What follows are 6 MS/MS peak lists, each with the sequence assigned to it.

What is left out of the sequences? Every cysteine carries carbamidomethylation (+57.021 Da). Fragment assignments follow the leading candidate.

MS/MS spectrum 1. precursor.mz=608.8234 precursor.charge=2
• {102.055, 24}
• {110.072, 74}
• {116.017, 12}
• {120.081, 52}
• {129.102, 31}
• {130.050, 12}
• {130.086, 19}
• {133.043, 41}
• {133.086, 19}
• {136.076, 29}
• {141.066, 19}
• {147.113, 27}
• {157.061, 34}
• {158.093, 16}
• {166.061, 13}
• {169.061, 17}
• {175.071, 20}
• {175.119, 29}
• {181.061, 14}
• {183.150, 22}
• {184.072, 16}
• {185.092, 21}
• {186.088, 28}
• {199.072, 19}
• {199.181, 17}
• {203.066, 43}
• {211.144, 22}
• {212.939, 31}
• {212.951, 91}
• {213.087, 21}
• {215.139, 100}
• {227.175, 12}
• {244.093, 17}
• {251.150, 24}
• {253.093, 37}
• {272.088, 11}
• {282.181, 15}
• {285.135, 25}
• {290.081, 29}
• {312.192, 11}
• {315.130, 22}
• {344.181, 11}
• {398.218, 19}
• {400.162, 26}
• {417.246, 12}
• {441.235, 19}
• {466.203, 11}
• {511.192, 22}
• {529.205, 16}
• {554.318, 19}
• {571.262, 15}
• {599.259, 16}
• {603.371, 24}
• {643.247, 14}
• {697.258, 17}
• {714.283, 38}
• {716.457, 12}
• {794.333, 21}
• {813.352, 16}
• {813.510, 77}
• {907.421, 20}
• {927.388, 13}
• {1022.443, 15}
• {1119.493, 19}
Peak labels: y1+ +K = 147.11 | y5+ = 603.37 | y6+ +L = 716.46 | y7+ +P = 813.51 | b2+ +SD = 203.07 | y1-H2O+ = 129.10 | y1-NH3+ = 130.09 | b3-H2O+ = 272.09 | a2+ = 175.07 | imm E = 102.06
Match: SDSNPLTEILK
Reliability: highly likely
Precursor mass error: -2.0 ppm | Matched intensity: 18% | Organism: Homo sapiens | Residues the ladder does not order: S1-D2, S3-N4, T7-L10

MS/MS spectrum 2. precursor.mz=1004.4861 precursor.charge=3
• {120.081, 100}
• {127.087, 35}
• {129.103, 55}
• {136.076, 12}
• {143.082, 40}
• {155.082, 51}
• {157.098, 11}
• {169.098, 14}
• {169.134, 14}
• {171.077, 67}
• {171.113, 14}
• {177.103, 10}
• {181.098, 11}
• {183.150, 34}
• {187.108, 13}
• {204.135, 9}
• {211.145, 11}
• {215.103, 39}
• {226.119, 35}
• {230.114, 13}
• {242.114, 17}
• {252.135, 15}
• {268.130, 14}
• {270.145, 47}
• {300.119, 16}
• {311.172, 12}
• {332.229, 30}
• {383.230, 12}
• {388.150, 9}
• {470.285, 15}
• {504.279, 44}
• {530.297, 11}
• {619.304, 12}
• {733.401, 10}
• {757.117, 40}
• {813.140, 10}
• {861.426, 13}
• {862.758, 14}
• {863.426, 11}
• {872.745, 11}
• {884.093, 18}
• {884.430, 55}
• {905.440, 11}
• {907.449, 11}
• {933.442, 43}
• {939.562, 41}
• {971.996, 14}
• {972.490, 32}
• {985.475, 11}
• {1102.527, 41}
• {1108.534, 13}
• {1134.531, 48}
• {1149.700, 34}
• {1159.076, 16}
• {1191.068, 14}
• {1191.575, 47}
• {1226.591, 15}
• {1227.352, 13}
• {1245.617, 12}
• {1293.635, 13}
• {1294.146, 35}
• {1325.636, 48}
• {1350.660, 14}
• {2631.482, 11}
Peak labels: y2+ +GK = 204.14 | y3+ +K = 332.23 | y5+ +GD = 504.28 | y6+ +D = 619.30 | y8+ +EI = 861.43 | y12+ = 1293.64 | y13+ +G = 1350.66 | y17++ = 933.44 | y21++ = 1134.53 | y22++ +I = 1191.07 | y23++ +A = 1226.59 | y25++ +PT = 1325.64 | y25+++ = 884.09 | b2+ +VD = 215.10 | y1-H2O+ = 129.10 | y21-CH4SO++ = 1102.53 | y22-CH4SO++ = 1159.08 | a2+ = 187.11 | int PTA-H2O = 252.14 | int PTA = 270.15 | int PTAI = 383.23 | imm F = 120.08 | y25+++ iso1 = 884.43
Match: VDFPTAIGM(ox)VVERDDGSTLMEIDGDKGK
Reliability: highly likely
Precursor mass error: +3.4 ppm | Matched intensity: 46% | Organism: Homo sapiens | Residues the ladder does not order: V1-D2, P4-T5, G8-V11, E12-D15, S17-M20, E21-I22, G24-D25, G27-K28

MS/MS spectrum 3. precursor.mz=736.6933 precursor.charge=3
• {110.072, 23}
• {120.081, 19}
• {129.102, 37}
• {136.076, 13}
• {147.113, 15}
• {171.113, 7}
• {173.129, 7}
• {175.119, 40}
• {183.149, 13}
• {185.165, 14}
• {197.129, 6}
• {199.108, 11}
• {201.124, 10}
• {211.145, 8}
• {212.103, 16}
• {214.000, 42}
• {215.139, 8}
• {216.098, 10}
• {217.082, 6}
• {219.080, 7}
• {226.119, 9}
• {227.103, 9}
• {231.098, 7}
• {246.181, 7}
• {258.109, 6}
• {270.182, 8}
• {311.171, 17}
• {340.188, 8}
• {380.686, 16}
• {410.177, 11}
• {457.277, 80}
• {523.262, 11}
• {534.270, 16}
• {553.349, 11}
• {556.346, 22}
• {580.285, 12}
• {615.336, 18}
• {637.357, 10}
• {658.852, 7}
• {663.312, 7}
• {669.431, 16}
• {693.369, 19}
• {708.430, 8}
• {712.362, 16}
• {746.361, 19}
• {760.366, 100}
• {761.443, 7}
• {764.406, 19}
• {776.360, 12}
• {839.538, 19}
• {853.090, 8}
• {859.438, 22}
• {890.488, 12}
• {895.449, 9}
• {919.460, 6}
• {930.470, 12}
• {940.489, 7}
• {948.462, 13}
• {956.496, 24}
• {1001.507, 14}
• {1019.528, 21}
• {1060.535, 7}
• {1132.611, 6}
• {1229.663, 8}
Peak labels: y1+ +R = 175.12 | y4+ +IMD = 534.27 | y5+ +E = 663.31 | y6+ +P = 760.37 | y6++ = 380.69 | y7+ +V = 859.44 | y8+ +A = 930.47 | y9+ +A = 1001.51 | b10+ = 1060.54 | int PEI = 340.19
Match: GDTSM(ox)LKPTLM(ox)AAVPEIMDR
Reliability: highly likely
Precursor mass error: -2.5 ppm | Matched intensity: 24% | Organism: Homo sapiens | Residues the ladder does not order: G1-L10, I17-D19

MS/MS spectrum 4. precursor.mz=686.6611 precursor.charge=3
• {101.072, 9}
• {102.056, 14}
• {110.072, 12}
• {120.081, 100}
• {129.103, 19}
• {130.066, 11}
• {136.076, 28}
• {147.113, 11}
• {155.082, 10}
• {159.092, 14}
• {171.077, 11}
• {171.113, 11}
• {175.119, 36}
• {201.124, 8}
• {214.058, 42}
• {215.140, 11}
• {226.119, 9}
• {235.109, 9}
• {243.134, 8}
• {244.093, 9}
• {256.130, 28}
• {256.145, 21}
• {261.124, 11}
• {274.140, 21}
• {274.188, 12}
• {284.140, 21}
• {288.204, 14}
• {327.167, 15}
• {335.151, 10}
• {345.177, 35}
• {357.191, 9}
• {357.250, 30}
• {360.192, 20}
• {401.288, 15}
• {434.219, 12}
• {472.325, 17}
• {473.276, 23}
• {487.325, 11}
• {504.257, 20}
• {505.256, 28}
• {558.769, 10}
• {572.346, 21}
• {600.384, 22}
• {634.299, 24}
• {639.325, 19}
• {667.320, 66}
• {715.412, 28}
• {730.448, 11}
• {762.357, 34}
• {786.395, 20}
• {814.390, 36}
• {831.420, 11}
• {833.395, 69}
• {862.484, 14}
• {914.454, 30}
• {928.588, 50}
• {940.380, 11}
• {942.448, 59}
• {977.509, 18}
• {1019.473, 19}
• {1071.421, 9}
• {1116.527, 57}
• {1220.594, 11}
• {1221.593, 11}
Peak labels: y1+ +R = 175.12 | y2+ +C = 335.15 | y3+ +V = 434.22 | y4+ +A = 505.26 | y5+ +E = 634.30 | y6+ +Q = 762.36 | y7+ +A = 833.40 | y8+ +W = 1019.47 | y9+ +P = 1116.53 | y9++ = 558.77 | b3+ +RAE = 357.19 | b4+ +F = 504.26 | b5+ +Y = 667.32 | b6+ +F = 814.39 | b7+ +Q = 942.45 | a5+ = 639.33 | a6+ = 786.40 | a7+ = 914.45 | int AV = 171.11 | int QP = 226.12 | int PW-CO = 256.15 | int PW = 284.14 | imm Q = 101.07 | imm E = 102.06 | imm F = 120.08 | imm Y = 136.08 | imm W = 159.09
Match: RAEFYFQPWAQEAVCR
Reliability: almost certain
Precursor mass error: +1.8 ppm | Matched intensity: 56% | Organism: Homo sapiens | Residues the ladder does not order: R1-E3
Likely also present: STNGDTFLGGEDFDQALLR (3+), giving y2+ = 288.20 | y3+ = 401.29 | y4+ = 472.33 | y5+ = 600.38 | y6+ = 715.41 | y7+ = 862.48 | y8+ = 977.51 | y11+ = 1220.59

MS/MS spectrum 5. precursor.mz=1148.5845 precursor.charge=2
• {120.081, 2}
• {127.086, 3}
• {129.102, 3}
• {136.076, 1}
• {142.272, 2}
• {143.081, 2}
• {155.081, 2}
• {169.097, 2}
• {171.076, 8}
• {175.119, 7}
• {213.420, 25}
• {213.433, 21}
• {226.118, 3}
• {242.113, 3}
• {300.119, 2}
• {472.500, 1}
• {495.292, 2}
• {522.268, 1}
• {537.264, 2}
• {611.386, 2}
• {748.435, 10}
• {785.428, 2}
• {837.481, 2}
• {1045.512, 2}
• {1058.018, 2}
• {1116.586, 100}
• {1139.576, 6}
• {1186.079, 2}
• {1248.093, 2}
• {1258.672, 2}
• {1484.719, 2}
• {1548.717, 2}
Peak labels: y1+ +R = 175.12 | y4+ +AFE = 522.27 | y6+ +LL = 748.44 | b5+ = 611.39 | b7+ +PE = 837.48 | b13+ = 1548.72 | b4-NH3+ = 495.29 | p-CH4SO++ = 1116.59 | p-H2O++ = 1139.58 | imm F = 120.08 | imm Y = 136.08
Match: IRELVPESQAYM(ox)DLLAFER
Reliability: highly likely
Precursor mass error: -1.1 ppm | Matched intensity: 60% | Residues the ladder does not order: I1-V5, P6-E7, S8-D13, A16-E18

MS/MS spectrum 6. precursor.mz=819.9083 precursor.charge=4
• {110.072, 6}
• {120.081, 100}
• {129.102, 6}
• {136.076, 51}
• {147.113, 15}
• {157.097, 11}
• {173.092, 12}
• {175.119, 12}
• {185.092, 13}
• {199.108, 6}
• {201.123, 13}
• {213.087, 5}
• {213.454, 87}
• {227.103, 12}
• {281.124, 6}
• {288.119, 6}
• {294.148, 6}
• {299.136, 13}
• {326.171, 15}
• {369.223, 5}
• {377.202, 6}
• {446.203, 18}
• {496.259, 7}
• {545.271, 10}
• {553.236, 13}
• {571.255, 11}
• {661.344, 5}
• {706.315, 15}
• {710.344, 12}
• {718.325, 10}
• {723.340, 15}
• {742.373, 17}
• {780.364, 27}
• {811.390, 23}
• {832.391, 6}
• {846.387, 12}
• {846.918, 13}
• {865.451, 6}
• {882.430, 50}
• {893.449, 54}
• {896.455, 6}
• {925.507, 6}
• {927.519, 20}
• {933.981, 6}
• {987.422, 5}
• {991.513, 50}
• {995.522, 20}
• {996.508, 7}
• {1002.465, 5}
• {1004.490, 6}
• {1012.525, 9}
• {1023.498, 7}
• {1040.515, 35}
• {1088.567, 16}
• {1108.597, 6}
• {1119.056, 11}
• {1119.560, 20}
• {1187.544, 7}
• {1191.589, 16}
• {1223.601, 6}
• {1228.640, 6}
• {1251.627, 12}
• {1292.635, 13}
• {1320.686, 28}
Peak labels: y1+ +K = 147.11 | y3+ +TE = 377.20 | y8+ = 991.51 | y8++ = 496.26 | y10+ +AE = 1191.59 | y11+ +T = 1292.64 | y15++ = 846.92 | y16++ +V = 896.46 | y20++ = 1119.06 | b3+ +GET = 288.12 | b5+ +HQ = 553.24 | b7+ +GI = 723.34 | b8+ +G = 780.36 | b9+ +L = 893.45 | b10+ +F = 1040.52 | y1-H2O+ = 129.10 | y8-CH4SO+ = 927.52 | y11-CH4SO+ = 1228.64 | b7-NH3+ = 706.32 | b11-H2O+ = 1119.56 | a9+ = 865.45 | a10+ = 1012.53 | int PS-CO = 157.10 | int TA = 173.09 | int PS = 185.09 | int EP-CO = 199.11 | int VT = 201.12 | int EP = 227.10 | int PSN-H2O = 281.12 | int PSN = 299.14 | int FPSN = 446.20 | int PSNFV = 545.27 | imm H = 110.07 | imm F = 120.08
Match: GETHQGIGLFPSNFVTADLTAEPEM(ox)IKTEK
Reliability: highly likely
Precursor mass error: +0.6 ppm | Matched intensity: 56% | Organism: Homo sapiens | Residues the ladder does not order: G1-T3, H4-Q5, G6-I7, P11-F14, T16-L19, A21-E22, P23-K27, T28-E29

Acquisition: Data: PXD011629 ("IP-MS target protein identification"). Protease: trypsin. Note that fragmentation was by HCD.